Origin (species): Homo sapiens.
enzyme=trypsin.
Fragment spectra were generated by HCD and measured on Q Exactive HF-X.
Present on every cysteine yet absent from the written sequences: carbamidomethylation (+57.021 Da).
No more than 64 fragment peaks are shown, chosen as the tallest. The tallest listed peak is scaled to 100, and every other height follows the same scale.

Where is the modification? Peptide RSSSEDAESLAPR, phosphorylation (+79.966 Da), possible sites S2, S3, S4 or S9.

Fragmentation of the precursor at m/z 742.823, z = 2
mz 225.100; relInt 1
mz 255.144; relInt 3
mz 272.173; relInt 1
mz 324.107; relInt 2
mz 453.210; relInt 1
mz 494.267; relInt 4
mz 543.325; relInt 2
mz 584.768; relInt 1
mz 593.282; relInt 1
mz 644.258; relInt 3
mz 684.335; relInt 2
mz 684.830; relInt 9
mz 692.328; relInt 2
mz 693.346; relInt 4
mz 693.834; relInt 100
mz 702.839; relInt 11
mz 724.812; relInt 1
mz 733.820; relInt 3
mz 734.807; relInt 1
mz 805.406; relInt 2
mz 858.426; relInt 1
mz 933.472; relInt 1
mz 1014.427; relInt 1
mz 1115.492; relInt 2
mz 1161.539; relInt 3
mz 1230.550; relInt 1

Ion evidence (b2 at 324.107 and y11 at 1161.539) fits S2, not S3. Agreement with b2 at 324.107 and y11 at 1161.539 is found for S2 but not for S4. S2 fits b2 at 324.107, y5 at 543.325 and y11 at 1161.539; the alternative, S9, fails to. Assigned site S2: RS(+79.97)SSEDAESLAPR.

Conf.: high, 95%
Explained peaks:
255.144 → y2-NH3
272.173 → y2
324.107 → b2
543.325 → y5
644.258 → b6-H3PO4
693.834 → parent-H3PO4++
733.820 → parent-H2O++
858.426 → y8
1115.492 → b11-H3PO4
1161.539 → y11
1230.550 → y12-H3PO4